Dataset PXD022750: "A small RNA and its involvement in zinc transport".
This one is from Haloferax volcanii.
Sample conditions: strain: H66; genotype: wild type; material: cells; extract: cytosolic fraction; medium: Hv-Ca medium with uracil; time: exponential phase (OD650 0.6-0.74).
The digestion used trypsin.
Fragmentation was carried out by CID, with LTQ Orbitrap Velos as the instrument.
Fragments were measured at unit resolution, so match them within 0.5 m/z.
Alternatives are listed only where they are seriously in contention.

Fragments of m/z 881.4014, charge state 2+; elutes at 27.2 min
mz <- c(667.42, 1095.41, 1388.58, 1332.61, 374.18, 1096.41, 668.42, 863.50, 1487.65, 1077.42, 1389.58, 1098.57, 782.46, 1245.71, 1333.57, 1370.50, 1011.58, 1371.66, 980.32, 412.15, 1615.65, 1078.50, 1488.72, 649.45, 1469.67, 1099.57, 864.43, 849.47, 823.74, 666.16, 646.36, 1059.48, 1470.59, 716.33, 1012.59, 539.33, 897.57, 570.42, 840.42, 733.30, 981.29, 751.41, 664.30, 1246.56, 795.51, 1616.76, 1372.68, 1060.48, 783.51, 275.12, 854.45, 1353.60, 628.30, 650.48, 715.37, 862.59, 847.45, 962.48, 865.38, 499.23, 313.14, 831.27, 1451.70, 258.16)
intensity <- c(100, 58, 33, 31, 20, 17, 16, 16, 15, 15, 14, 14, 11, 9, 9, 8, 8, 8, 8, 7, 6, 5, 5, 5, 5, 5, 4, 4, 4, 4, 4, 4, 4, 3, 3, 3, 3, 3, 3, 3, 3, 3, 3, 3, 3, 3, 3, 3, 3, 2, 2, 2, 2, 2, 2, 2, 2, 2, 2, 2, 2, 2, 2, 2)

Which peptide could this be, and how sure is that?
DGGTVSM(+15.99)SNDDPPVVQK
How sure: almost certain, 99%
Alternative assignments: n/a

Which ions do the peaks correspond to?
275.12 → y2
374.18 → y3
570.42 → y5
667.42 → y6
782.46 → y7
897.57 → y8
1011.58 → y9
1098.57 → y10
1245.71 → y11
1332.61 → y12
716.33 → y13²⁺
795.51 → y15²⁺
664.30 → b7
751.41 → b8
865.38 → b9
980.32 → b10
1095.41 → b11
1388.58 → b14
1487.65 → b15
1615.65 → b16
258.16 → y2-NH3
649.45 → y6-H2O
313.14 → b4-H2O
412.15 → b5-H2O
499.23 → b6-H2O
646.36 → b7-H2O
733.30 → b8-H2O
847.45 → b9-H2O
1077.42 → b11-H2O
1370.50 → b14-H2O
1469.67 → b15-H2O
668.42 → y6 isotope
783.51 → y7 isotope
981.29 → b10 isotope
1012.59 → y9 isotope
1096.41 → b11 isotope
1099.57 → y10 isotope
1246.56 → y11 isotope
1333.57 → y12 isotope
1389.58 → b14 isotope
1488.72 → b15 isotope
1616.76 → b16 isotope

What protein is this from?
A-type ATP synthase subunit I (FQA18_05205, A0A6C0UN68), residues 337 to 353; it is shared, with other genes numbering 1.

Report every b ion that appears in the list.
b7, b8, b9, b10, b11, b14, b15 and b16.